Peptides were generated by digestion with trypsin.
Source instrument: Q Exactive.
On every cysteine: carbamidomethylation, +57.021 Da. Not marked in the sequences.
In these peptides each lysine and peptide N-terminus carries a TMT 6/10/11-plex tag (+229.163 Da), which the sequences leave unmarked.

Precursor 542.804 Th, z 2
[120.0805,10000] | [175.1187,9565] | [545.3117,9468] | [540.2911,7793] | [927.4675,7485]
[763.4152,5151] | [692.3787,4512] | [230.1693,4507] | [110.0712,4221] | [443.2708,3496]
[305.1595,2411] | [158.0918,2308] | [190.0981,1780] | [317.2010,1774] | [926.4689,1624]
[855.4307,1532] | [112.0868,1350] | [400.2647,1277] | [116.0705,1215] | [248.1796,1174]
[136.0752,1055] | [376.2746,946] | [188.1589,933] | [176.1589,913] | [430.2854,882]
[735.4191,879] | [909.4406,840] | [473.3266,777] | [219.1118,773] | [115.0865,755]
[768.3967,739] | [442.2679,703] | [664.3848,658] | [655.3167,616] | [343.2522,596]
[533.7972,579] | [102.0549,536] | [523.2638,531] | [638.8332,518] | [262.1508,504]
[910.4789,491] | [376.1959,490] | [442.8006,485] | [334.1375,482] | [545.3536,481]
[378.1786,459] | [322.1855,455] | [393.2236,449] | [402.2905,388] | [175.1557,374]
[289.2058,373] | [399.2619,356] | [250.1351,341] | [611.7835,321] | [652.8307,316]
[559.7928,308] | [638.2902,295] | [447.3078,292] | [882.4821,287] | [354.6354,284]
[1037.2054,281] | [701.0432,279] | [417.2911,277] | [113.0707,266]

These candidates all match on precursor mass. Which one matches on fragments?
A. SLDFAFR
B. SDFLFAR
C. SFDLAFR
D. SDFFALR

A, namely SLDFAFR.

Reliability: confident
Fragment annotation: 112.0868 immonium R-NH3, 120.0805 immonium F, 158.0918 y1-NH3, 175.1187 y1, 219.1118 int(FA), 230.1693 cleaved tag, 289.2058 a1, 305.1595 y2-NH3, 317.2010 b1, 322.1855 y2, 334.1375 int(DFA), 376.1959 y3-NH3, 393.2236 y3, 402.2905 a2, 430.2854 b2, 523.2638 y4-NH3, 533.7972 parent-H2O++, 540.2911 y4, 545.3117 b3, 638.2902 y5-NH3, 655.3167 y5, 664.3848 a4, 692.3787 b4, 735.4191 a5, 763.4152 b5, 768.3967 y6, 910.4789 b6